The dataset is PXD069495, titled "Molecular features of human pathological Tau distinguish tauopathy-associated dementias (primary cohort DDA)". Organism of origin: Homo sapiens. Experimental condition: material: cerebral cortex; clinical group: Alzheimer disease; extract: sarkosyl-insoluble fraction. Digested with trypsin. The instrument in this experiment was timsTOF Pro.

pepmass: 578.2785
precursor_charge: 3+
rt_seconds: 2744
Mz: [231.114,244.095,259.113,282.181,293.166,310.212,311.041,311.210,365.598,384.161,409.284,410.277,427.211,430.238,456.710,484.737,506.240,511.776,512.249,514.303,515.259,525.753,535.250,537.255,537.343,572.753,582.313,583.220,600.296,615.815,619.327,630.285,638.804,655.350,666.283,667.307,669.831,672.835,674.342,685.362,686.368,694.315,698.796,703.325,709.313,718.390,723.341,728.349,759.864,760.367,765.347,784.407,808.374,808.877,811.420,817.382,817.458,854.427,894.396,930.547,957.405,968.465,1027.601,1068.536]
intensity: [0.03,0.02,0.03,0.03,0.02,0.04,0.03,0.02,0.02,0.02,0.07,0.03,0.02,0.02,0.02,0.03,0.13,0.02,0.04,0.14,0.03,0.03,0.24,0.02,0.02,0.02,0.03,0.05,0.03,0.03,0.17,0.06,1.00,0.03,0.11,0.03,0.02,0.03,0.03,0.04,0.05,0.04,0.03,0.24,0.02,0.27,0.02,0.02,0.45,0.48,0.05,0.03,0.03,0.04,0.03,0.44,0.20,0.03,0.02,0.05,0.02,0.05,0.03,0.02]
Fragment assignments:
535.250: y5+
666.283: y6+
765.347: y7+
894.396: y8+
525.753: y9++
638.804: y11++
703.325: y12++
759.864: y13++
817.382: y14++
968.465: b8+
484.737: b8++
630.285: y11-NH3++
694.315: y12-H2O++
808.374: y14-H2O++
808.877: y14-NH3++
231.114: int. VM
512.249: int. EPER
760.367: y13++ 13C
Assignment: VDLEPEREVMSSEGR
How sure: 99%
Also possible: none in contention
Formula: C70H117N21O28S
Monoisotopic mass: 1731.8098 Da
Explained intensity: 62%
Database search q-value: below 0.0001
Organism: Homo sapiens
Observed mass: 1731.814 Da
Residues whose order the peaks leave open: P5-E6, S11-R15
Likely interfering peptide: GAPLVVIC(pam)QGK (2+), giving y4+ 506.240, b6+ 537.343, y5+ 619.327, y6+ 718.390, y7+ 817.458, y8+ 930.547, y9+ 1027.601